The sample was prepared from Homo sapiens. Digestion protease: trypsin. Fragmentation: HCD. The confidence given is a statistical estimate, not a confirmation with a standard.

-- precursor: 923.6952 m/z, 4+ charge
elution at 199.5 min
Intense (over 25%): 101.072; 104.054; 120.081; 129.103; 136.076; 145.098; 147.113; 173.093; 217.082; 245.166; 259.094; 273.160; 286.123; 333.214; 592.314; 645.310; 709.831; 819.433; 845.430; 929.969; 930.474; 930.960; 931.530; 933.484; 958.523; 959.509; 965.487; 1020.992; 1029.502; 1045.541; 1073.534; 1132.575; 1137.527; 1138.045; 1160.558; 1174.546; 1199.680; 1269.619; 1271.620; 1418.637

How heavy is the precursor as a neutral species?
That works out to 3690.752 Da: (m/z − 1.00728) × 4.

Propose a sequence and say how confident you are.
* ATMLGRTNISDEESEQATEM(+15.99)LVHNAQNLMQSVK (prob. 99%)

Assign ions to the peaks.
m/z 101.072: imm Q
m/z 104.054: imm M
m/z 129.103: y1-H2O
m/z 145.098: a2
m/z 147.113: y1
m/z 173.093: b2
m/z 217.082: int ES
m/z 259.094: int EE
m/z 286.123: b3-H2O
m/z 333.214: y3
m/z 592.314: y5
m/z 645.310: b12 2+
m/z 709.831: b13 2+
m/z 819.433: y7
m/z 845.430: b8
m/z 929.969: y16 2+
m/z 930.474: y8-NH3
m/z 933.484: y17-CH4SO 2+
m/z 958.523: b9
m/z 965.487: y17 2+
m/z 1020.992: y18-NH3 2+
m/z 1029.502: y18 2+
m/z 1045.541: b10
m/z 1132.575: y10
m/z 1137.527: y20 2+
m/z 1160.558: b11
m/z 1269.619: y11
m/z 1271.620: b12-H2O
m/z 1418.637: b13

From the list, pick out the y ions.
y1, y3, y5, y7, y10, y11, y16, y17, y18 and y20.

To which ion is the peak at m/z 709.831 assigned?
For m/z 709.831, the assignment is b13 2+: the first 13 residues (ATMLGRTNISDEE), charge 2+.

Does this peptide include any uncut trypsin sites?
Yes, 1: after R6.

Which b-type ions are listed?
b2, b8, b9, b10, b11, b12 and b13.